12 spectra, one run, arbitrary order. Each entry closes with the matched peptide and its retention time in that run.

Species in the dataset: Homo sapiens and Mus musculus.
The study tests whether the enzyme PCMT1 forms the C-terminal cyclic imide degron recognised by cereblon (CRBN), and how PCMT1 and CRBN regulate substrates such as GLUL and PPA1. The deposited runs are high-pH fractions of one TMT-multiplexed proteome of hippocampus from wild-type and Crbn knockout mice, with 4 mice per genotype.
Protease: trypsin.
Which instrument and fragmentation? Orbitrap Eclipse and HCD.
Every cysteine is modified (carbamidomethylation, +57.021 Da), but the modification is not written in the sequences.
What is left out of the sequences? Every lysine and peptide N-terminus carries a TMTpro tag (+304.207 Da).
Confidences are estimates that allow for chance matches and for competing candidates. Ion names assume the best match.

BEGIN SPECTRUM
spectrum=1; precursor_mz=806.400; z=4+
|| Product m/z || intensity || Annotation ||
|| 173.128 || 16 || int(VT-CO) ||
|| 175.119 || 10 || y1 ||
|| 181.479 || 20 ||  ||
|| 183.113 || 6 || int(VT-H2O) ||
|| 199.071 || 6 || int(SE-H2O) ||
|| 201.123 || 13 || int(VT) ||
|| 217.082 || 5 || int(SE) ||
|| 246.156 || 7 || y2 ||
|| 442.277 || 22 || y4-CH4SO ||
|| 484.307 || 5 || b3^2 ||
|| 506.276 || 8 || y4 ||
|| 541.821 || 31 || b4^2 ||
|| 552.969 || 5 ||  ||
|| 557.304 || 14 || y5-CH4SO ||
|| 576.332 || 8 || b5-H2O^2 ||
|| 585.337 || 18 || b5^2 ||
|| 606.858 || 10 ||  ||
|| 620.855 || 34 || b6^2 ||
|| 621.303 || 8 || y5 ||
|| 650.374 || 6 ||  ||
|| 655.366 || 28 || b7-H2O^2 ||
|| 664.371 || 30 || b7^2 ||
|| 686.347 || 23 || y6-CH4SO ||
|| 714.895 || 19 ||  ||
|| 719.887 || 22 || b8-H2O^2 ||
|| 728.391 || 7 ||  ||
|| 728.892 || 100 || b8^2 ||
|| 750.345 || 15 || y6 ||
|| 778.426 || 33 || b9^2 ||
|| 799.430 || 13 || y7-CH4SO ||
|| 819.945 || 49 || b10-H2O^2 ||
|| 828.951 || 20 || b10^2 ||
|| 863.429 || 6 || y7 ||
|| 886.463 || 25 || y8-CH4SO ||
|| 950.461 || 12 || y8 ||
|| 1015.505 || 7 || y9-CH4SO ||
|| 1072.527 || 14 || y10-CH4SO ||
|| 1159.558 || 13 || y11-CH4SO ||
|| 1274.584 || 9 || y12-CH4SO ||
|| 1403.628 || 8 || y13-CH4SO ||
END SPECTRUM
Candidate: KTEDSASEVTVEDSGESLEDLM(ox)AR - very strong
Eluted at 108.2 min

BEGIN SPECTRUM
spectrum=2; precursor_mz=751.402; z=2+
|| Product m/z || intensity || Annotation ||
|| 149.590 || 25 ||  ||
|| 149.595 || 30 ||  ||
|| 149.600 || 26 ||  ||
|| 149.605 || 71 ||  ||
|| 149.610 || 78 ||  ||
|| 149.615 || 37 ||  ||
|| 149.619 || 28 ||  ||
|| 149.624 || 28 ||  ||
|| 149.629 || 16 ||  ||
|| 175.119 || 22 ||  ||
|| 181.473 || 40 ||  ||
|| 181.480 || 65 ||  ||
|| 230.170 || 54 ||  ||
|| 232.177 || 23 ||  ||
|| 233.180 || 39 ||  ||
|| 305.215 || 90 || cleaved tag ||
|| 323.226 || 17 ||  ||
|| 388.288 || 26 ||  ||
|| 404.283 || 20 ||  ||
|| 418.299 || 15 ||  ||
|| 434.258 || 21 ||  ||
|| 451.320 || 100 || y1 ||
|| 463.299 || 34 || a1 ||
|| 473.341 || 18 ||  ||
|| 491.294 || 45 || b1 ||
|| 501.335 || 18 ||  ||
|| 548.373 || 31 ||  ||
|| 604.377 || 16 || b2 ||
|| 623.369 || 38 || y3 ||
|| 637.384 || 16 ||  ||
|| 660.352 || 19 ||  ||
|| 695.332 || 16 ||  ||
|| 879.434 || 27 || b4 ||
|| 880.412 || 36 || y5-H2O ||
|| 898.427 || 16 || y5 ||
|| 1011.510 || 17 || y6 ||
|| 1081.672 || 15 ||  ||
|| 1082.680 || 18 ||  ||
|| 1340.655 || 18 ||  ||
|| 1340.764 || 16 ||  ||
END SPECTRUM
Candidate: WLCDGDK - very strong
Eluted at 102.0 min

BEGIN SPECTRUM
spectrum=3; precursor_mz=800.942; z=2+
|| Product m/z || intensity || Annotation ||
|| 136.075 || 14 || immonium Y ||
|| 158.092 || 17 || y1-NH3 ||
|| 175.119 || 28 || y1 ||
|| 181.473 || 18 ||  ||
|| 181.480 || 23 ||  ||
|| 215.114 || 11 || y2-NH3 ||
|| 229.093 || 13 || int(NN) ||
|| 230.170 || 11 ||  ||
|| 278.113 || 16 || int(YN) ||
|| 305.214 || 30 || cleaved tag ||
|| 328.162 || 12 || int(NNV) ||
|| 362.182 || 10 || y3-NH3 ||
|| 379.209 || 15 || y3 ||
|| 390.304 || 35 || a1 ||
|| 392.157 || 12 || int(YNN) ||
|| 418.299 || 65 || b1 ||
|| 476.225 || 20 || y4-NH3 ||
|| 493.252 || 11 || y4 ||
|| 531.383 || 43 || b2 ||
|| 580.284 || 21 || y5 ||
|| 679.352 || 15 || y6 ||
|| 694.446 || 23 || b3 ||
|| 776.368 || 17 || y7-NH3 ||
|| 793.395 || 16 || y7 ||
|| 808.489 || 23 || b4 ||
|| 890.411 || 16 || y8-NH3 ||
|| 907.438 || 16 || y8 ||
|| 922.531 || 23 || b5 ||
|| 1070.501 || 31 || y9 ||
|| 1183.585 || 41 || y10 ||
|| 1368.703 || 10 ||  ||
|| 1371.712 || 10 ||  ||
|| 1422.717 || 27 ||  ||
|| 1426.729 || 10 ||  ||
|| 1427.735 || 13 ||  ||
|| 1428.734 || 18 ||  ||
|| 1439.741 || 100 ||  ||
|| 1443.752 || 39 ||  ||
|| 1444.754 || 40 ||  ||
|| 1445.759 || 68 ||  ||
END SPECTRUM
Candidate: LLYNNVSNFGR - very strong
Eluted at 113.0 min

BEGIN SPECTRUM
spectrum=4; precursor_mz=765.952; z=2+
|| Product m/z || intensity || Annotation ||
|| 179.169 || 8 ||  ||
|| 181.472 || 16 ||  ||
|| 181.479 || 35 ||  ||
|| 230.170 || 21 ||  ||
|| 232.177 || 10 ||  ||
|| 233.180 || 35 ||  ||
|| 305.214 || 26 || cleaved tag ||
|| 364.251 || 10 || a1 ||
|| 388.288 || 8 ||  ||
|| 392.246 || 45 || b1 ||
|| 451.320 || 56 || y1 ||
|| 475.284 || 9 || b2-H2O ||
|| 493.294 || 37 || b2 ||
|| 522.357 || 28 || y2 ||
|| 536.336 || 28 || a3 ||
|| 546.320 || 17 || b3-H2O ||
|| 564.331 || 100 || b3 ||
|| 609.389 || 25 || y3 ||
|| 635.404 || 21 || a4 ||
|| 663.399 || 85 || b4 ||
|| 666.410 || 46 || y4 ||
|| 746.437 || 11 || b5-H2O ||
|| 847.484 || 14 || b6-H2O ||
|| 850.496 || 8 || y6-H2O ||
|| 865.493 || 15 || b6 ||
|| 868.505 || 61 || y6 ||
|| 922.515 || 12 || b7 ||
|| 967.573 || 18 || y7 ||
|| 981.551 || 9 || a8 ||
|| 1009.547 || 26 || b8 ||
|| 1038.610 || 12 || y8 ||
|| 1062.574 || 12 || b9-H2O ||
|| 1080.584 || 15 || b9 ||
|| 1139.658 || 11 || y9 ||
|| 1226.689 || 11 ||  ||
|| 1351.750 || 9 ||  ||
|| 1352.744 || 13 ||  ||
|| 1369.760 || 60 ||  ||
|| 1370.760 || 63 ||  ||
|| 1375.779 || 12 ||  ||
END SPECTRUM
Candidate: STAVTTGSAK - very strong
Eluted at 66.3 min

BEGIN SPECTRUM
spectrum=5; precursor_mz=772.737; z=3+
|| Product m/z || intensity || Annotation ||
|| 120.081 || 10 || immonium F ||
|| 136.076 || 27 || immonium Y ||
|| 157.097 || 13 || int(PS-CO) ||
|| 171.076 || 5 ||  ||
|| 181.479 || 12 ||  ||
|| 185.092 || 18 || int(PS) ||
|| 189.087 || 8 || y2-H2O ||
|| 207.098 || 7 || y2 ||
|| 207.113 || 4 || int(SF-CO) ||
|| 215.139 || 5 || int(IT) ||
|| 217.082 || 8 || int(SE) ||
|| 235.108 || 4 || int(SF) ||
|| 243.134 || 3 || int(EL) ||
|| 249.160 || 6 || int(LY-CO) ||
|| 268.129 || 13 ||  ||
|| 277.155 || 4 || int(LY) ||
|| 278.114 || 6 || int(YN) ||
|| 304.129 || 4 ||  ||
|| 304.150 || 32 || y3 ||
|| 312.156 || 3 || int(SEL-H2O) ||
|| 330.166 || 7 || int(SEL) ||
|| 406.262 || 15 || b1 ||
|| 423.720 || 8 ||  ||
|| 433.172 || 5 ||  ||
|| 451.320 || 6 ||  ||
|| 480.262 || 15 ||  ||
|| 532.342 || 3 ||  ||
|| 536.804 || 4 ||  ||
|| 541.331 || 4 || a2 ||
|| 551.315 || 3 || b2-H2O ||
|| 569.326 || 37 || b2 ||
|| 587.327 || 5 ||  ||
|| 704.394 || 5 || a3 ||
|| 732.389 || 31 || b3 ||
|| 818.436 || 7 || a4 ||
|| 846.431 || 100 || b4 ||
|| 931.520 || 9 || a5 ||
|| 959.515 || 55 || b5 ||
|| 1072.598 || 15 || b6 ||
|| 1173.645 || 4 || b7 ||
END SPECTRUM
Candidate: TYYNLITSFSELYLPST - very strong
Eluted at 165.3 min

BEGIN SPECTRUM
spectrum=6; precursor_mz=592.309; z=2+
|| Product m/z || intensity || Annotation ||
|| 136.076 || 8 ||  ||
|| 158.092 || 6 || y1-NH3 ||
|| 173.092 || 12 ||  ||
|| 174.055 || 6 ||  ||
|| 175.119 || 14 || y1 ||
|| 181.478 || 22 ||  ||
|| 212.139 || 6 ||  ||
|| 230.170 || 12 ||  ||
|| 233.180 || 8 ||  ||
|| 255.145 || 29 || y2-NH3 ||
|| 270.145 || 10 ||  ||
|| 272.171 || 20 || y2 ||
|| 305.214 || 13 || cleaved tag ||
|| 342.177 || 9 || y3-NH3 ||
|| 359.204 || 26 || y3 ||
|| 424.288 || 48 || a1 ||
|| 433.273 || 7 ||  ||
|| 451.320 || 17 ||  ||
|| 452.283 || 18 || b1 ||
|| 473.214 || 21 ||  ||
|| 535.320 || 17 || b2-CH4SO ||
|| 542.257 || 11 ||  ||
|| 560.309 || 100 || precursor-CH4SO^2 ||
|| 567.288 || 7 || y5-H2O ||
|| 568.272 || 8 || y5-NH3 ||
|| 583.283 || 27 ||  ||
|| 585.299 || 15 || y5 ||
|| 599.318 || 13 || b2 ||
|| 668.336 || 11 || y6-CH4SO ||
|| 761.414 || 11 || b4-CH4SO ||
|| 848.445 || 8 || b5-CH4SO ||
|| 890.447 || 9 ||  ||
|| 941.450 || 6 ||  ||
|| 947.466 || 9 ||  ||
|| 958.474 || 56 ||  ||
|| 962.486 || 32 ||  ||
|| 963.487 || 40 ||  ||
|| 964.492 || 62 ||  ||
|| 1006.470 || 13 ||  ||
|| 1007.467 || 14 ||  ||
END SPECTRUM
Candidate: FM(ox)PESPR - very strong
Eluted at 71.0 min

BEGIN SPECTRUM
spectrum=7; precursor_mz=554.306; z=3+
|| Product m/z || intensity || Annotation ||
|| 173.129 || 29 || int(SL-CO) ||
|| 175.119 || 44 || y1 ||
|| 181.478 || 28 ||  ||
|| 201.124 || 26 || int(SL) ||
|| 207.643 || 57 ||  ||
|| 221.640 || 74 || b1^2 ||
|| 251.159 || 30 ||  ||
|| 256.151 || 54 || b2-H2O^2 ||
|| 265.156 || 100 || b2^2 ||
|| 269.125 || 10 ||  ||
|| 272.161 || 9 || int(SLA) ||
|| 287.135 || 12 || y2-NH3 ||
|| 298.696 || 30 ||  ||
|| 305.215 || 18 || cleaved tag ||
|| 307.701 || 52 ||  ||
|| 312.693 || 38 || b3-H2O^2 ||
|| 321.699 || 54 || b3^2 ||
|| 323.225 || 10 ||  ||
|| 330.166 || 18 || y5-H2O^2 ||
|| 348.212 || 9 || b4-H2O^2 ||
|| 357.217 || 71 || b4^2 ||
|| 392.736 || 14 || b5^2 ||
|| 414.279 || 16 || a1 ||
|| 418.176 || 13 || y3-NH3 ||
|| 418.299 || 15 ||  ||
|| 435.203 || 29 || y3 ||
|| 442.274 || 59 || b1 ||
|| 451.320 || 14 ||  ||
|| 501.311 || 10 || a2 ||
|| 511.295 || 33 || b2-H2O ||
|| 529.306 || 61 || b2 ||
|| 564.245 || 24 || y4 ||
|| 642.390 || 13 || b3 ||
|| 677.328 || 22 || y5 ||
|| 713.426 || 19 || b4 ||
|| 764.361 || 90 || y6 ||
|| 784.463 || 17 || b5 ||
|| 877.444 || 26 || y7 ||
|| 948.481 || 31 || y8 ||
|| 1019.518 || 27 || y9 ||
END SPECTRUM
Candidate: HSLAAISLEMER - very strong
Eluted at 107.1 min

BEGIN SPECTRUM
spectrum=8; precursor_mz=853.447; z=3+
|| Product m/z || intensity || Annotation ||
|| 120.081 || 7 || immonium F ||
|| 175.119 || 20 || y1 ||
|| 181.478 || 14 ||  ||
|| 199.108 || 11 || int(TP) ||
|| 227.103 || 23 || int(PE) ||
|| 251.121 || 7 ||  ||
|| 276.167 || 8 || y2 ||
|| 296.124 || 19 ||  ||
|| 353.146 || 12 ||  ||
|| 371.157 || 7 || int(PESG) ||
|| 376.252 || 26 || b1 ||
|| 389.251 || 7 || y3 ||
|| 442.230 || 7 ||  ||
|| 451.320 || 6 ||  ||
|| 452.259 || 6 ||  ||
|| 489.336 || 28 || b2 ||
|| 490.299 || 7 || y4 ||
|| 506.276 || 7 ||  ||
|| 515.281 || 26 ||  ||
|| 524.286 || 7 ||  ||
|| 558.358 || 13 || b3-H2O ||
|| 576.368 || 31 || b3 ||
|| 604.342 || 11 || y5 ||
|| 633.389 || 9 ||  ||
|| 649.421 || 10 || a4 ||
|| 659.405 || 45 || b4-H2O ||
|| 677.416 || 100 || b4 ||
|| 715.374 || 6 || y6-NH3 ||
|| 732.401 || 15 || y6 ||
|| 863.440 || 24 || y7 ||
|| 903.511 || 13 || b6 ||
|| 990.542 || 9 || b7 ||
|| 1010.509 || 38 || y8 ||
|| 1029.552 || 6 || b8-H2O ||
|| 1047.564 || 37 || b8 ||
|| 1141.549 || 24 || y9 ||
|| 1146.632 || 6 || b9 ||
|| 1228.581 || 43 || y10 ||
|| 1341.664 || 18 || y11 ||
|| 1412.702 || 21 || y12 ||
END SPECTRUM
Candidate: ALSTPESGVALSMFMQNTLTR - very strong
Eluted at 158.0 min

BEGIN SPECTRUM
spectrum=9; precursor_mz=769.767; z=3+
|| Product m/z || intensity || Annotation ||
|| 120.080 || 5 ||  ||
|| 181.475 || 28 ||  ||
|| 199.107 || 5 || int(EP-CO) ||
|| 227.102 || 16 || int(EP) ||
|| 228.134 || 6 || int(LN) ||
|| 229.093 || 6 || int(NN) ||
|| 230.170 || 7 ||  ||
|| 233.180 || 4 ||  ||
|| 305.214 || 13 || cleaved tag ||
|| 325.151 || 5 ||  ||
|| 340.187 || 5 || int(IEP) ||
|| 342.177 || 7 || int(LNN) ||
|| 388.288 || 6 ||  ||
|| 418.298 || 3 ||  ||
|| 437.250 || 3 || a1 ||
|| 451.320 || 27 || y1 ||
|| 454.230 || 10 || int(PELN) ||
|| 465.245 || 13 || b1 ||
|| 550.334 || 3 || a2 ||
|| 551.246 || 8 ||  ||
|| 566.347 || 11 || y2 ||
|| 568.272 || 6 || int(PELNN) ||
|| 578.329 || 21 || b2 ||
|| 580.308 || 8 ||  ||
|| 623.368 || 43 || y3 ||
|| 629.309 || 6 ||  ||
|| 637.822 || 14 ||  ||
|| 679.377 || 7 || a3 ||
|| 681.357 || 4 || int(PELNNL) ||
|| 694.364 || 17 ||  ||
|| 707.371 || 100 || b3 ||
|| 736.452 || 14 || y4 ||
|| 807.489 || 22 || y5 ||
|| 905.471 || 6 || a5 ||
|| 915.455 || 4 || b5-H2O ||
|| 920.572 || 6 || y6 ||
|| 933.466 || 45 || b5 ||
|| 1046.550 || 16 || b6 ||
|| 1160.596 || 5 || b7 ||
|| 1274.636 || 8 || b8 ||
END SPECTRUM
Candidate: CIEPELNNLIALGDK - very strong
Eluted at 149.5 min

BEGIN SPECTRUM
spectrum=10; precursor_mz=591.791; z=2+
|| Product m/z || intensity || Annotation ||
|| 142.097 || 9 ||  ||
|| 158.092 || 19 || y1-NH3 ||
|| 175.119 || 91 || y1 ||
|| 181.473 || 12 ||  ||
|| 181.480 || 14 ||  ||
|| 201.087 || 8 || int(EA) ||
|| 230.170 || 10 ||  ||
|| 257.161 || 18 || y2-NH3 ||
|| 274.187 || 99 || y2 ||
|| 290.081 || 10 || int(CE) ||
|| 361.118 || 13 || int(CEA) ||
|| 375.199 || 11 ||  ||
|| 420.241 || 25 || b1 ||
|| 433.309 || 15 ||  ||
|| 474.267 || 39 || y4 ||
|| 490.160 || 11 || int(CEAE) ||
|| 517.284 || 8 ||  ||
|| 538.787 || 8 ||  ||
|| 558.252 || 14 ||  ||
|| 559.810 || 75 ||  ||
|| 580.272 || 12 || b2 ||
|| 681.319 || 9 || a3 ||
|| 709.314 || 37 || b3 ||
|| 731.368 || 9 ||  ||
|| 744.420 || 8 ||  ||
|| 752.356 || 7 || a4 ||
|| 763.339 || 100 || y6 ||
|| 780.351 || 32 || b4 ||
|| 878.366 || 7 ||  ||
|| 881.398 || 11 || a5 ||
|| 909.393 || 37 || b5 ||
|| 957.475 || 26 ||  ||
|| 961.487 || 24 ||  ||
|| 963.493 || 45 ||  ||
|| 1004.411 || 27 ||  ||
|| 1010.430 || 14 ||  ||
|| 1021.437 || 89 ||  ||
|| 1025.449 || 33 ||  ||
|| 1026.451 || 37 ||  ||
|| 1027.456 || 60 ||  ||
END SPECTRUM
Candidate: DCEAEVR - very strong
Eluted at 43.1 min

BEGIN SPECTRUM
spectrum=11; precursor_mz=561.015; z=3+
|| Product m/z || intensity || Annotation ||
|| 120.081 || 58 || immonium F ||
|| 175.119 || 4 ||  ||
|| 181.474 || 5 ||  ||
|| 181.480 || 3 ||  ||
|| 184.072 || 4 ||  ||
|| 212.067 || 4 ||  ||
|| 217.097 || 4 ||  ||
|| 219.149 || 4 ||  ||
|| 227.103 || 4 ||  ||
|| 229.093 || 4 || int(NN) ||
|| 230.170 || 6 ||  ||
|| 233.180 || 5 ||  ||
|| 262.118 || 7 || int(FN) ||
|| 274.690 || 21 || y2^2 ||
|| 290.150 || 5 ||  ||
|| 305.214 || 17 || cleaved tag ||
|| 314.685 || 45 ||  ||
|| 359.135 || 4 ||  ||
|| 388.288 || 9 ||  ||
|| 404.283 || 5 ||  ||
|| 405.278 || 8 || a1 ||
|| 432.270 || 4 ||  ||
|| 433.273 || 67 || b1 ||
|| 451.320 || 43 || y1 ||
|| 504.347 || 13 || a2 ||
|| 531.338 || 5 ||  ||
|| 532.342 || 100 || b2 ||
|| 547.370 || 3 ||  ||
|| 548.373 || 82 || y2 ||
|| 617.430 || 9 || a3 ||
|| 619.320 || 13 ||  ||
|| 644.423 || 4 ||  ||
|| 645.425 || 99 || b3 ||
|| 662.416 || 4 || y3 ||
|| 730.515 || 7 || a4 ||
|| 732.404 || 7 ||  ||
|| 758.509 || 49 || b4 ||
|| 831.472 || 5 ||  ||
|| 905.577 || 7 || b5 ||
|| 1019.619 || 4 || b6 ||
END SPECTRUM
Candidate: QVLLFNNPK - very strong
Eluted at 117.2 min

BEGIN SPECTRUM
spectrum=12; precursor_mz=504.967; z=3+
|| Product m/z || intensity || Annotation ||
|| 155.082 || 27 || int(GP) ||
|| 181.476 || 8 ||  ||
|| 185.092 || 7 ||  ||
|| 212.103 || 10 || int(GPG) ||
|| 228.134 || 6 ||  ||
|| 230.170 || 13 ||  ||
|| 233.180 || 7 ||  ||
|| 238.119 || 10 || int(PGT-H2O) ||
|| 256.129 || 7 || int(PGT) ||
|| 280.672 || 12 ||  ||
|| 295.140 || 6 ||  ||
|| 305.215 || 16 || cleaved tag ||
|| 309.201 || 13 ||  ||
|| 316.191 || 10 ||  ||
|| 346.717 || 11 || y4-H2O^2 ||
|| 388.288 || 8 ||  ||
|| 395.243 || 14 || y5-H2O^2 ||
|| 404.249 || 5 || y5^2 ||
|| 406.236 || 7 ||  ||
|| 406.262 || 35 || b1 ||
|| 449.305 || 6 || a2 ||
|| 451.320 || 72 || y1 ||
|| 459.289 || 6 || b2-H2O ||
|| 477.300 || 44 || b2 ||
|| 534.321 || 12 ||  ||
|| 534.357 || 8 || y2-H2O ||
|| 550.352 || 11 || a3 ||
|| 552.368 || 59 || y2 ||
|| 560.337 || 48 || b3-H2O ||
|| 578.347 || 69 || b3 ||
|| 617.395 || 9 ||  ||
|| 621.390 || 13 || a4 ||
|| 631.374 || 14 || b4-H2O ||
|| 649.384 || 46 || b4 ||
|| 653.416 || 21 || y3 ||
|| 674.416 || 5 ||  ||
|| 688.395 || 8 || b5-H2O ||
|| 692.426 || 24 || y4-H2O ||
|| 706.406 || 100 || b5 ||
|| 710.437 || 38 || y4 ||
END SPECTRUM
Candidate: TATAGPGTTK - very strong
Eluted at 66.6 min